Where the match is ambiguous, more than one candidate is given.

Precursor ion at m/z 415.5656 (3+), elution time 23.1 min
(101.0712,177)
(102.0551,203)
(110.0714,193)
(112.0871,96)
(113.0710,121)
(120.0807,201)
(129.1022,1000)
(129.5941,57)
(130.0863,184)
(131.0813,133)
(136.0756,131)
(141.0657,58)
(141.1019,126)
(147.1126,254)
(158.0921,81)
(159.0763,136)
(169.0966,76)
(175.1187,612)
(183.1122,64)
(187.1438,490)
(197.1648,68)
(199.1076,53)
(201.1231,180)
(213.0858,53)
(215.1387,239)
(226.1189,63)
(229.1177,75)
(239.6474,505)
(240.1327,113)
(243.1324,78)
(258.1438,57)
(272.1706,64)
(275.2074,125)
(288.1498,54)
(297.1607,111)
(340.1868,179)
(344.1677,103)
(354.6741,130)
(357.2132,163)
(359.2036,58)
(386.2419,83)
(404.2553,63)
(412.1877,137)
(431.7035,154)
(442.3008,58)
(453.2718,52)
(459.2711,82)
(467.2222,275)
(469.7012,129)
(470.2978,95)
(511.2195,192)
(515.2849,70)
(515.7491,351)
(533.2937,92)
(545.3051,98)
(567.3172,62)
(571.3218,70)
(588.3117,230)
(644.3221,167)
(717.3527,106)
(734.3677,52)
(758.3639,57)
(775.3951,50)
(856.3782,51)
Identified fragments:
147.11,y1 +K
275.21,y2 +K
404.26,y3 +E
533.29,y4 +E
775.40,y6 +NQ
357.21,b3 +KLD
470.30,b4 +L
129.10,y1-18
130.09,y1-17
129.59,y2-17^2
386.24,y3-18
515.28,y4-18
258.14,y4-18^2
644.32,y5-17
758.36,y6-17
340.19,b3-17
453.27,b4-17
567.32,b5-17
442.30,a4
101.07,immonium Q
102.06,immonium E
Top candidate: KLDLNQEEKK
Reliability: near certain
Modified residues: none; Chemical formula: C53H93N15O19; Matched intensity: 34%; Protein match: DNA repair protein XRCC1 (XRCC1, P18887); Location: 247-256; Observed mass: 1243.675 Da; Residues whose order the peaks leave open: K1-D3, N5-Q6

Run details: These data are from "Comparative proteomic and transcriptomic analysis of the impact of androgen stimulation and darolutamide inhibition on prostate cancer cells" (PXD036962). The biological source of the sample is Homo sapiens. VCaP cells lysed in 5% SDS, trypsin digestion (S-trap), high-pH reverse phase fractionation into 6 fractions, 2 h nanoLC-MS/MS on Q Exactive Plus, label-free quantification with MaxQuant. Sample conditions: strain: VCaP; material: prostate cancer cell line. The protease here was trypsin. Acquired on Q Exactive Plus with HCD.